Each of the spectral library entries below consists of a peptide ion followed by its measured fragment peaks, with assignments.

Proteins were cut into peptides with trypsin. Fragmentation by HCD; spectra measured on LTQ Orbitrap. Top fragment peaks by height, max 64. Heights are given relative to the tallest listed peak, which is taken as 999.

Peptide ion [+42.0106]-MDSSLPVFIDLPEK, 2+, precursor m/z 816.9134
120.081|122 [imm F] / 136.076|131 / 146.064|113 [a1] / 169.133|75 [int. PV-CO]
174.058|301 [b1] / 187.071|60 / 197.128|134 [int. PV] / 254.076|312
289.085|446 [b2] / 344.196|154 [int. PVF] / 355.072|81 / 358.106|163 [b3-H2O]
373.208|398 [y3] / 376.121|94 [b3] / 427.129|626 / 445.140|364 [b4-H2O]
486.291|174 [y4] / 558.223|74 [b5-H2O] / 572.308|301 [int. PVFID] / 632.250|62
685.392|95 [int. PVFIDL] / 714.407|101 [y6] / 770.494|65 / 861.477|208 [y7]
862.450|77 / 1057.594|999 [y9] / 1151.550|67
Certainty: 99%

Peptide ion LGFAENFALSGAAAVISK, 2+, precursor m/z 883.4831
120.081|999 [imm F] / 201.088|148 [int. AE] / 219.114|112 [int. FA] / 234.145|310 [y2]
292.130|128 / 315.130|149 [int. AEN] / 318.182|372 [b3] / 344.197|137
347.230|286 [y3] / 356.554|128 / 358.171|149 / 389.214|133 [b4]
446.296|163 [y4] / 485.358|129 / 517.336|200 [y5] / 570.325|220
587.284|119 / 588.372|200 [y6] / 615.281|296 [b6-NH3] / 716.439|139 [y8]
732.331|115 / 734.352|147 / 763.346|130 / 803.467|636 [y9]
847.436|100 / 916.550|394 [y10] / 987.586|676 [y11] / 989.580|124
1134.648|205 [y12] / 1248.701|371 [y13] / 1377.725|151 [y14]
Certainty: 99%

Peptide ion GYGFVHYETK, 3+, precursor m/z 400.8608
120.081|477 [imm F] / 129.102|372 [y1-H2O] / 130.086|178 [y1-NH3] / 133.043|46
136.076|999 [imm Y] / 141.102|45 / 143.118|66 / 147.044|41
147.113|218 [y1] / 157.134|57 / 171.113|35 / 173.129|57
175.119|367 / 177.103|150 [int. GF-CO] / 183.112|57 / 185.165|191
187.109|175 / 187.144|149 / 191.118|37 / 193.097|501 [a2]
197.129|54 / 199.180|82 / 200.139|183 / 201.123|62
205.097|95 [int. GF] / 207.113|35 / 213.161|37 / 215.103|58
215.139|80 / 227.175|57 / 228.135|45 / 235.120|43
248.161|118 [y2] / 249.160|38 / 272.170|35 / 283.146|41
301.129|36 [int. HY] / 310.175|39 / 339.167|81 [y5²⁺] / 352.692|39
374.238|46 / 384.214|40 / 388.702|83 [y6²⁺] / 407.229|52
412.156|37 / 418.993|40 / 488.281|44 / 490.745|88 [y8²⁺]
494.772|34 / 540.267|84 [y4] / 567.309|51 / 574.353|145
575.316|55 / 587.351|100 / 588.345|73 / 604.292|36
637.344|48 / 639.286|37 / 645.401|50 / 677.326|109 [y5]
700.214|41 / 703.355|47 / 774.447|68 / 776.403|74 [y6]
Certainty: 99%

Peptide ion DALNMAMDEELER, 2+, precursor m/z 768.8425
120.081|485 / 128.552|168 / 129.103|749 / 136.076|608
147.113|460 / 151.156|152 / 155.082|417 / 159.077|293 [a2]
171.114|279 / 175.119|331 [y1] / 181.100|150 / 183.149|277
187.071|356 [b2] / 187.145|568 / 199.107|191 / 201.122|382
213.088|162 / 215.139|308 / 217.137|369 / 226.119|312
228.135|603 / 229.120|236 / 233.165|749 / 248.161|308
261.159|834 / 300.156|338 [b3] / 316.114|175 / 362.208|212
412.229|191 / 414.195|302 [b4] / 445.246|234 / 503.052|206
510.773|629 / 521.306|172 / 540.273|199 / 545.248|196 [b5]
587.812|593 / 629.330|198 / 630.324|199 / 638.336|518
654.313|279 / 655.305|180 / 675.338|259 [y5] / 699.420|265
726.241|196 / 739.329|190 / 790.365|491 [y6] / 810.403|384
812.493|215 / 894.438|447 / 921.391|864 [y7] / 976.562|220
992.441|999 [y8] / 993.457|473 / 1020.530|366 / 1077.559|422
1080.534|239 / 1123.479|561 [y9] / 1124.514|357 / 1174.593|909
1176.622|281 / 1237.535|514 [y10] / 1322.670|187 / 1581.481|195
Certainty: 99%